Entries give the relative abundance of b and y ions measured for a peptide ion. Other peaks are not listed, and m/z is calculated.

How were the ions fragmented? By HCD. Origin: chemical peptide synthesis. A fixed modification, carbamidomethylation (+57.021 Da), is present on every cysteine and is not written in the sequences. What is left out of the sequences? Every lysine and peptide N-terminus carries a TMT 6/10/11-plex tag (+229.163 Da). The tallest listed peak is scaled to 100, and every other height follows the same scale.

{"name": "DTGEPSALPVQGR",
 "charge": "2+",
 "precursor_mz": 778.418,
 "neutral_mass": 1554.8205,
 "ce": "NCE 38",
 "mz": [175.119, 232.140, 345.197, 360.199, 446.245, 459.267, 503.266, 556.320, 606.323, 632.309, 669.404, 740.441, 816.394, 827.473, 887.431, 924.526, 1000.515, 1053.569, 1097.568, 1110.590, 1196.636, 1211.638],
 "intensity": [37, 12, 69, 11, 20, 4, 26, 51, 3, 100, 11, 9, 19, 5, 56, 88, 40, 5, 2, 12, 4, 28],
 "annotation": ["y1", "y2", "b1", "y3", "b2", "y4", "b3", "y5", "y12++", "b4", "y6", "y7", "b6", "y8", "b7", "y9", "b8", "y10", "b9", "y11", "b10", "y12"]}

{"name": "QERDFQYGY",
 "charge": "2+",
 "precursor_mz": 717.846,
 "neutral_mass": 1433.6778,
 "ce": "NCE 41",
 "mz": [182.081, 239.103, 358.229, 379.703, 402.166, 453.238, 487.271, 517.267, 530.225, 598.799, 643.372, 758.399, 905.468, 948.421, 1033.526, 1077.464],
 "intensity": [58, 45, 48, 100, 10, 19, 55, 45, 6, 10, 10, 26, 42, 29, 23, 13],
 "annotation": ["y1", "y2", "b1", "b4++", "y3", "b5++", "b2", "b6++", "y4", "b7++", "b3", "b4", "b5", "y7", "b6", "y8"]}

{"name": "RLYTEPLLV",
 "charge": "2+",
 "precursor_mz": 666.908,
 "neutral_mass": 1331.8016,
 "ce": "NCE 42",
 "mz": [118.086, 231.170, 344.254, 382.237, 386.271, 446.758, 495.285, 499.355, 551.827, 608.369, 662.419, 763.466, 892.509, 989.562, 1102.646],
 "intensity": [2, 10, 5, 8, 5, 36, 100, 2, 14, 1, 3, 3, 19, 3, 6],
 "annotation": ["y1", "y2", "y3", "b4++", "b1", "b5++", "b6++", "b2", "b7++", "b8++", "b3", "b4", "b5", "b6", "b7"]}

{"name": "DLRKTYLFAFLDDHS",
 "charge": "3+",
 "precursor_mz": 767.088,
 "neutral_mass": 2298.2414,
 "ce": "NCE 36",
 "mz": [106.050, 243.109, 345.197, 358.136, 473.163, 536.848, 586.247, 614.382, 618.379, 674.921, 733.315, 748.456, 783.974, 857.508, 914.050, 971.564, 978.033, 1029.077],
 "intensity": [1, 47, 30, 27, 8, 6, 5, 3, 12, 15, 4, 38, 57, 57, 10, 49, 5, 100],
 "annotation": ["y1", "y2", "b1", "y3", "y4", "b5++", "y5", "b3", "b6++", "b7++", "y6", "b8++", "b9++", "b10++", "b11++", "b12++", "y14++", "b13++"]}

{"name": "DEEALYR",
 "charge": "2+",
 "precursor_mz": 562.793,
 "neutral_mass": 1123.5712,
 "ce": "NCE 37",
 "mz": [175.119, 338.182, 345.197, 451.266, 474.240, 522.303, 603.282, 651.346, 674.319, 780.389, 787.404, 950.467],
 "intensity": [100, 8, 23, 3, 12, 18, 23, 6, 40, 13, 28, 7],
 "annotation": ["y1", "y2", "b1", "y3", "b2", "y4", "b3", "y5", "b4", "y6", "b5", "b6"]}

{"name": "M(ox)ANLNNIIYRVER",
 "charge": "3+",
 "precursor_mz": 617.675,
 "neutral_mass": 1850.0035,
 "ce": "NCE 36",
 "mz": [175.119, 280.169, 304.162, 361.701, 377.206, 403.230, 418.243, 448.243, 474.785, 531.806, 559.331, 562.286, 588.828, 645.370, 675.370, 702.391, 722.394, 737.910, 789.413, 835.478, 838.953, 903.456, 948.562, 1016.540, 1062.605, 1176.648, 1474.812],
 "intensity": [100, 4, 6, 3, 5, 11, 5, 4, 5, 6, 5, 17, 5, 5, 10, 13, 10, 60, 6, 14, 6, 13, 3, 3, 3, 4, 2],
 "annotation": ["y1", "y4++", "y2", "y5++", "b1", "y3", "y6++", "b2", "y7++", "y8++", "y4", "b3", "y9++", "y10++", "b4", "y11++", "y5", "y12++", "b5", "y6", "b12++", "b6", "y7", "b7", "y8", "y9", "y12"]}

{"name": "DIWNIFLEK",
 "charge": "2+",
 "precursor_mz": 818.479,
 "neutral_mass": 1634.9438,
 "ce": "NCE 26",
 "mz": [345.197, 376.276, 458.281, 505.318, 618.402, 644.361, 758.403, 765.471, 871.488, 878.555, 992.598, 1018.556, 1131.640, 1178.677, 1260.683, 1291.761],
 "intensity": [52, 69, 78, 36, 42, 43, 50, 100, 84, 34, 47, 34, 32, 62, 46, 27],
 "annotation": ["b1", "y1", "b2", "y2", "y3", "b3", "b4", "y4", "b5", "y5", "y6", "b6", "b7", "y7", "b8", "y8"]}

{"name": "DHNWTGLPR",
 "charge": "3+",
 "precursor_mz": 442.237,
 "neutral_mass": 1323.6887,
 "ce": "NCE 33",
 "mz": [175.119, 241.632, 272.172, 298.653, 345.197, 385.256, 391.693, 442.277, 470.727, 482.256, 543.325, 596.299, 729.404, 843.447],
 "intensity": [10, 25, 26, 58, 35, 6, 7, 100, 2, 67, 88, 44, 19, 2],
 "annotation": ["y1", "b2++", "y2", "b3++", "b1", "y3", "b4++", "y4", "b6++", "b2", "y5", "b3", "y6", "y7"]}

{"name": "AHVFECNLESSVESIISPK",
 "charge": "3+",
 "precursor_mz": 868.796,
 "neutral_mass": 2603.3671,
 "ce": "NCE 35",
 "mz": [237.168, 301.207, 376.276, 407.226, 438.266, 473.328, 487.242, 537.335, 544.263, 560.361, 600.805, 665.327, 673.445, 684.403, 708.843, 813.446, 866.414, 873.561, 973.476, 1002.603, 1087.519, 1200.603, 1329.646],
 "intensity": [2, 5, 46, 8, 14, 100, 17, 22, 51, 64, 35, 34, 58, 15, 12, 21, 5, 14, 5, 17, 14, 10, 11],
 "annotation": ["y2++", "b1", "y1", "b5++", "b2", "y2", "b6++", "b3", "b7++", "y3", "b8++", "b9++", "y4", "b4", "b10++", "b5", "b13++", "y6", "b6", "y7", "b7", "b8", "b9"]}

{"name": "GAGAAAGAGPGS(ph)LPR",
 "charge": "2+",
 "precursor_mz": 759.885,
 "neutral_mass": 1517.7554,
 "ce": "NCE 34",
 "mz": [175.119, 272.172, 287.192, 358.229, 385.256, 415.250, 486.287, 557.324, 628.362, 685.383, 756.420, 813.442, 967.516, 1344.651],
 "intensity": [74, 100, 31, 33, 33, 24, 49, 44, 45, 44, 54, 69, 10, 11],
 "annotation": ["y1", "y2", "b1", "b2", "y3", "b3", "b4", "b5", "b6", "b7", "b8", "b9", "b11", "b14"]}

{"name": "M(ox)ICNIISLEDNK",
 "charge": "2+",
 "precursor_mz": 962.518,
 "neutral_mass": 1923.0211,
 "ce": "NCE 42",
 "mz": [376.276, 377.206, 490.319, 605.346, 650.320, 734.388, 764.363, 847.472, 877.447, 934.504, 990.531, 1047.588, 1160.672, 1274.715],
 "intensity": [44, 32, 100, 31, 2, 19, 9, 16, 4, 36, 3, 21, 4, 4],
 "annotation": ["y1", "b1", "y2", "y3", "b3", "y4", "b4", "y5", "b5", "y6", "b6", "y7", "y8", "y9"]}

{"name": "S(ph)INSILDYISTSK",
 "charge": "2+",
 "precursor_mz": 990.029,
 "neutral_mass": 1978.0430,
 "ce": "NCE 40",
 "mz": [376.276, 397.169, 463.308, 510.253, 564.355, 624.296, 651.387, 711.328, 764.472, 824.412, 927.535, 1042.562, 1052.523, 1155.646, 1215.586, 1268.730, 1355.762, 1469.805, 1582.889],
 "intensity": [69, 41, 61, 1, 44, 11, 100, 2, 32, 2, 55, 24, 10, 26, 2, 7, 6, 5, 1],
 "annotation": ["y1", "b1", "y2", "b2", "y3", "b3", "y4", "b4", "y5", "b5", "y6", "y7", "b7", "y8", "b8", "y9", "y10", "y11", "y12"]}

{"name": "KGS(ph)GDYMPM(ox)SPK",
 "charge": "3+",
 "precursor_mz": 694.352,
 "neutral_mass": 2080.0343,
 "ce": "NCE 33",
 "mz": [237.168, 280.684, 294.218, 322.728, 354.202, 376.276, 402.728, 406.228, 468.248, 473.328, 492.252, 560.361, 573.783, 587.428, 639.304, 687.830, 707.396, 761.348, 804.449, 935.489, 983.496, 1098.552, 1146.560, 1270.601, 1277.600],
 "intensity": [5, 2, 5, 6, 3, 20, 100, 13, 8, 84, 80, 47, 63, 4, 93, 3, 9, 2, 52, 5, 2, 5, 2, 1, 5],
 "annotation": ["y2++", "y3++", "b1++", "b2++", "y4++", "y1", "y5++", "b3++", "y6++", "y2", "b5++", "y3", "b6++", "b1", "b7++", "b8++", "y4", "b9++", "y5", "y6", "b5", "y7", "b6", "y9", "b7"]}